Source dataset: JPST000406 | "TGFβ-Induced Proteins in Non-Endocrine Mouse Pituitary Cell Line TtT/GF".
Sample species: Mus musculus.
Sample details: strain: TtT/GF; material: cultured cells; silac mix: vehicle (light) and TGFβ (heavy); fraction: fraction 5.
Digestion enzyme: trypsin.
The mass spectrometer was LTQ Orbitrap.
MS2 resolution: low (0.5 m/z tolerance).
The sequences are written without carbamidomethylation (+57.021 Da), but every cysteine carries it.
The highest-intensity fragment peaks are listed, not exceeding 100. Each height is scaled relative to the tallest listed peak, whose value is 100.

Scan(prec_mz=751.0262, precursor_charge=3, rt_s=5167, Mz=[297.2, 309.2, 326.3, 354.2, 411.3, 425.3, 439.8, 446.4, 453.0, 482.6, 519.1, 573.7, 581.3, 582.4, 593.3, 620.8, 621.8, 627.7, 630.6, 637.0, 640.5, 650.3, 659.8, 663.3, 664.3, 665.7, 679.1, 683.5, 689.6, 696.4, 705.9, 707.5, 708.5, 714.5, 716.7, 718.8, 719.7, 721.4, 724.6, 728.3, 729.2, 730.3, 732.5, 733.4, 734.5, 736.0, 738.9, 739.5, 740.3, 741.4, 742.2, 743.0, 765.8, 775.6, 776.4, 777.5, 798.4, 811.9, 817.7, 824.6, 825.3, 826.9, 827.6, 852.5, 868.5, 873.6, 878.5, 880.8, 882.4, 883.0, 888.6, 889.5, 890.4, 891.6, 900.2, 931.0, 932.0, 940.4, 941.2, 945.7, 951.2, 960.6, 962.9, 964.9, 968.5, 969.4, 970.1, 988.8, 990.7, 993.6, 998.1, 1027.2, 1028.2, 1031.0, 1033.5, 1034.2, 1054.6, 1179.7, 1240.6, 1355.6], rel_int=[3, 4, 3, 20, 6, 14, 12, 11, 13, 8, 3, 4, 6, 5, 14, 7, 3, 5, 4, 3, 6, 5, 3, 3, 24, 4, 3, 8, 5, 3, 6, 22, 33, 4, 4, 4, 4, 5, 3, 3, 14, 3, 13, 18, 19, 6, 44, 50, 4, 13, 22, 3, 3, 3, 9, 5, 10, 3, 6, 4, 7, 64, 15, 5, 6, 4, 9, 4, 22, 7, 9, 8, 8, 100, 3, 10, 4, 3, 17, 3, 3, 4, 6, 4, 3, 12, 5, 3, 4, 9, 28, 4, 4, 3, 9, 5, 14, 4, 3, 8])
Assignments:
309.2	y(2)
354.2	b(5)-17
439.8	y(7)^2
446.4	y(3)
593.3	y(4)
664.3	y(5)
708.5	y(19)^3
738.9	y(11)-18^2
798.4	y(12)^2
826.9	y(13)^2
878.5	y(7)
882.4	y(14)-18^2
891.6	y(14)^2
941.2	y(15)^2
969.4	y(16)^2
993.6	y(8)
998.1	y(17)^2
1033.5	y(18)^2
1179.7	y(9)
Proposed peptides:
1. QGAGGVEGTEWWDTLAFHQR[+6.0201] (high, 99%)
PTMs: a heavy SILAC label on R20
Precursor mass error: +0.8 ppm
Cleavages seen: 15 of 19
Protein: Chondroitin sulfate proteoglycan 4 (Cspg4, Q8VHY0)
Residues: 716-735
Protein's organism: Mus musculus
Residues whose order the peaks leave open: T9-W11, T14-L15, Q19-R20